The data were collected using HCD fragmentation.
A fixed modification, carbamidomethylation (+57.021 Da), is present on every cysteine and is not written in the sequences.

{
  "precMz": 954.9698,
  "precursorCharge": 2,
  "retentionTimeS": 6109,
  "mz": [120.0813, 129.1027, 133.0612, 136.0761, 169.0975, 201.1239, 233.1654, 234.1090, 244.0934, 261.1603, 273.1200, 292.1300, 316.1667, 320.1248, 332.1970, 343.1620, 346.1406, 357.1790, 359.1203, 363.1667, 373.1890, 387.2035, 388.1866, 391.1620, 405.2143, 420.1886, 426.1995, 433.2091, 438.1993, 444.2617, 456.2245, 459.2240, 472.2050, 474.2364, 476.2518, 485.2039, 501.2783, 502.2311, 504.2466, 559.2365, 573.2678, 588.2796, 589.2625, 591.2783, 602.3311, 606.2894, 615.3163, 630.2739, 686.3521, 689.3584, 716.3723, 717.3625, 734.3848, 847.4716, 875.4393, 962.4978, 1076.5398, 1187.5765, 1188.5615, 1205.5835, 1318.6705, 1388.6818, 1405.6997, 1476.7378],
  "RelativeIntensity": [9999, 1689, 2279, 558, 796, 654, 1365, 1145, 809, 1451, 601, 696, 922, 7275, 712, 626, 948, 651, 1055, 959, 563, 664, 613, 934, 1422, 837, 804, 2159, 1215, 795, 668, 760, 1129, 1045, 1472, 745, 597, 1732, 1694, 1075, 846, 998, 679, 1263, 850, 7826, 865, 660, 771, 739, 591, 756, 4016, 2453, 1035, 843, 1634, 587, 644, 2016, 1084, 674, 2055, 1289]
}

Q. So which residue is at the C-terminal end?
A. Asparagine, N.

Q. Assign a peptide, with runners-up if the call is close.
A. GDFLASLENDIKPAFGTN, near certain, 99%

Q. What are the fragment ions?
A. y(1) 133.0612; y(2) 234.1090; y(4) 438.1993; y(6) 606.2894; y(7) 734.3848; y(8) 847.4716; y(9) 962.4978; y(10) 1076.5398; y(11) 1205.5835; y(12) 1318.6705; y(13) 1405.6997; y(14) 1476.7378; b(3) 320.1248; b(4) 433.2091; b(5) 504.2466; b(6) 591.2783; y(3)-H2O 273.1200; y(4)-H2O 420.1886; y(6)-H2O 588.2796; y(6)-NH3 589.2625; y(7)-H2O 716.3723; y(7)-NH3 717.3625; y(11)-H2O 1187.5765; y(11)-NH3 1188.5615; y(13)-NH3 1388.6818; b(6)-H2O 573.2678; b(7)-H2O 686.3521; a(3) 292.1300; a(4) 405.2143; a(5) 476.2518; internal PA 169.0975; internal SL 201.1239; internal FL-CO 233.1654; internal EN 244.0934; internal FL 261.1603; internal PAF 316.1667; internal FLA 332.1970; internal NDI 343.1620; internal LEN 357.1790; internal END 359.1203; internal PAFG 373.1890; internal KPAF 444.2617; internal LEND 472.2050; internal PAFGT 474.2364; F immonium 120.0813